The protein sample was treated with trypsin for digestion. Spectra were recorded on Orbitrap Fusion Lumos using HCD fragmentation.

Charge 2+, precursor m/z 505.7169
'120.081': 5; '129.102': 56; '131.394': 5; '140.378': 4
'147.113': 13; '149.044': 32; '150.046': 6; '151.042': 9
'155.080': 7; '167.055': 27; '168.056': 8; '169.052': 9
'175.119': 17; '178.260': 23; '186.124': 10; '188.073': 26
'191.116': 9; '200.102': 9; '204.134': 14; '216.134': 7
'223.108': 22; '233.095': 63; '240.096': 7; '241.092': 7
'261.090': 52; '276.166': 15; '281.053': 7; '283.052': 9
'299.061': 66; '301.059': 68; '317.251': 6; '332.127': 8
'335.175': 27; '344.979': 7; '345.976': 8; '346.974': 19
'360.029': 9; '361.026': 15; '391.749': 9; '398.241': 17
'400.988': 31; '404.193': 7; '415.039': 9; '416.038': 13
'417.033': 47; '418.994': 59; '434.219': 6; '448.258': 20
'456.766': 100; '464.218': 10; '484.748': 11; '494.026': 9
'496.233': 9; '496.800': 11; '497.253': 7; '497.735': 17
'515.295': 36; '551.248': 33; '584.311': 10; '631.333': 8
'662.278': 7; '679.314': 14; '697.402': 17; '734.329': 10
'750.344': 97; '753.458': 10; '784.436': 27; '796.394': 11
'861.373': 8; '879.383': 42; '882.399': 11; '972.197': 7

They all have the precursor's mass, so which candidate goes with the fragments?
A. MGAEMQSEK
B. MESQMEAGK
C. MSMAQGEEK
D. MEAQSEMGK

D fits best. b and y ions matched: 2 for A, 5 for B, 2 for C and 9 for D.

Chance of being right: 99%
Explained peaks: 750.344 -> y7; 233.095 -> a2; 129.102 -> y1-18; 261.090 -> b2; 879.383 -> y8; 551.248 -> y5; 335.175 -> y3; 204.134 -> y2; 147.113 -> y1; 186.124 -> y2-18; 464.218 -> y4; 861.373 -> y8-18; 332.127 -> b3; 662.278 -> y6-17